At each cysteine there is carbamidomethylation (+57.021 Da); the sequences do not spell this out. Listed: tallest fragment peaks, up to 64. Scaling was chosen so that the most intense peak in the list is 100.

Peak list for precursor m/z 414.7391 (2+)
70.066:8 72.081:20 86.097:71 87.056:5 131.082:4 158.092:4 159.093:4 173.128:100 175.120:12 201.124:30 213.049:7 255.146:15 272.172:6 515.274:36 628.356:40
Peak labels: 70.07 -> imm(P); 86.10 -> imm(L/I); 158.09 -> y1-NH3; 159.09 -> imm(W); 173.13 -> a2; 175.12 -> y1; 201.12 -> b2; 255.15 -> y2-NH3; 272.17 -> y2; 515.27 -> y4; 628.36 -> y5
Possible identities: {"SLLGWPR": "99%"}
Mods: none
Calculated mass: 827.4654 Da
Precursor mass error: -2.1 ppm
Explained intensity: 90%
Bonds covered: 4 of 6
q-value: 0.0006
Observed mass: 827.464 Da
Order taken from the database: S1-L2, G4-W5

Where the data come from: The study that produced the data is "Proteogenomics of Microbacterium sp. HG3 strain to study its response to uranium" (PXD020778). Biological source: Microbacterium sp. Conditions of this sample: strain: HG3. The digesting enzyme was trypsin. Acquired on Q Exactive HF.